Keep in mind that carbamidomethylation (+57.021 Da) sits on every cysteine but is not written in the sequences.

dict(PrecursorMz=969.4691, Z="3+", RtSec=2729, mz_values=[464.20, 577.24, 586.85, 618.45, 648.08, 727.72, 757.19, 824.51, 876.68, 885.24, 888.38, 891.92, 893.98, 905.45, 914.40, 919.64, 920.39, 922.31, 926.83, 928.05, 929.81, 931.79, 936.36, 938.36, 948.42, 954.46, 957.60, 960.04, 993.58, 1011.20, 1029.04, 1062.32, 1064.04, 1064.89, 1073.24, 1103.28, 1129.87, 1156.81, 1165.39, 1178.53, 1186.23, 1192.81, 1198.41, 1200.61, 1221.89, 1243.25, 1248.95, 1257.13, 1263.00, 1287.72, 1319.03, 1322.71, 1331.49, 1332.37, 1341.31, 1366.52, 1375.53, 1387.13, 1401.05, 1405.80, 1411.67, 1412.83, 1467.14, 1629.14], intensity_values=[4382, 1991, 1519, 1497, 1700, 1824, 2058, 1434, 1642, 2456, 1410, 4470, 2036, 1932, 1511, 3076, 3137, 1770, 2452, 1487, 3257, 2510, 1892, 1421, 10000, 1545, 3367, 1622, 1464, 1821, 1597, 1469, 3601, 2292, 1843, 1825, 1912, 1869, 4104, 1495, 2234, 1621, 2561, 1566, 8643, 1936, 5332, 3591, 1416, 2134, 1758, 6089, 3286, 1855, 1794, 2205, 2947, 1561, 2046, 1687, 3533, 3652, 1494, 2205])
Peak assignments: [(464.20, "y4"), (577.24, "y5"), (893.98, "y25 3+"), (931.79, "y26 3+"), (727.72, "b13 2+"), (936.36, "b17 2+"), (993.58, "b18 2+"), (1029.04, "b19 2+"), (1165.39, "b22 2+"), (1221.89, "b23 2+"), (1331.49, "b25 2+"), (1366.52, "b26 2+")]
Shortlist:
  NLHLNIPIMSASM(+31.99)DTVTDAAMAIAM(+15.99)AR (tentative, 60%)
  NLHLNIPIM(+31.99)SASMDTVTDAAMAIAM(+15.99)AR (doubtful, 20%)
Same sequence; the site is what is uncertain.

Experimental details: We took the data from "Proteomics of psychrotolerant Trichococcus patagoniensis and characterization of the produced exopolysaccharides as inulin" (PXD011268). The origin of the sample is Trichococcus patagoniensis. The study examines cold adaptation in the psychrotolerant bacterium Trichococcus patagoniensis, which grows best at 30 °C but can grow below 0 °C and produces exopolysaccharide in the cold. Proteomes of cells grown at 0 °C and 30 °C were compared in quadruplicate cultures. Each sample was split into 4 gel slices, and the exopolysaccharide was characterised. Conditions of this sample: strain: DSM 18806T; material: cells; treatment: growth at 30 °C; extract: French press lysate, in-gel tryptic digest; fraction: gel slice b. Peptides were produced with trypsin as the protease. Data were collected with CID fragmentation on LTQ Orbitrap. The fragment scans are low resolution (about ±0.5 m/z).